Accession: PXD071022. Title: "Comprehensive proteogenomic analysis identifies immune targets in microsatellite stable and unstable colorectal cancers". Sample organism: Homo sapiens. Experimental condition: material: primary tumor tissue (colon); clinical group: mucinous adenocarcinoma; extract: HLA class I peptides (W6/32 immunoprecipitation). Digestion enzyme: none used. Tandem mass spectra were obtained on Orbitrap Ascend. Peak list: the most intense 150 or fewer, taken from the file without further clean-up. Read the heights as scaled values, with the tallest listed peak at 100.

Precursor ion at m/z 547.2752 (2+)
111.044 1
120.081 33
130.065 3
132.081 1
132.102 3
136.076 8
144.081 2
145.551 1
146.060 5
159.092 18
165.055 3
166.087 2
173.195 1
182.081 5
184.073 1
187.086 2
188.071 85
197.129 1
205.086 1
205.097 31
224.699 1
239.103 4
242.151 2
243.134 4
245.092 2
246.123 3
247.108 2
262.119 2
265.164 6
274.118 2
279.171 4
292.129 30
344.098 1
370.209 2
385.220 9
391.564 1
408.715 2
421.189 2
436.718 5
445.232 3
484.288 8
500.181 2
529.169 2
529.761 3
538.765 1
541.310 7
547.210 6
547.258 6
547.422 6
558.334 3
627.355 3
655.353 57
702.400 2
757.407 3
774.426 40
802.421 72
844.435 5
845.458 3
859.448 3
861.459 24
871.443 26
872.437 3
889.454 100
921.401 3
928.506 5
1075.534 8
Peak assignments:
120.081 immonium F
159.092 immonium W
187.086 y1-H2O
205.097 y1
262.119 int NF
274.118 y2-H2O
292.129 y2
385.220 b3
421.189 y3-H2O
436.718 b8-NH3++
445.232 b8++
484.288 b4
538.765 parent-NH3++
541.310 b5
627.355 a6
655.353 b6
774.426 a7
802.421 b7
861.459 a8
871.443 b8-H2O
889.454 b8
Best hit: RLDVGNFSW (high)
Chemical formula: C50H72N14O14
Calculated mass: 1092.5352 Da
Bond coverage: 6 of 8
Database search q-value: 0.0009
Protein match: Small ribosomal subunit protein eS8 (RPS8, P62241)
Taxon: Homo sapiens
Measured neutral mass: 1092.536 Da
Order taken from the database: R1-D3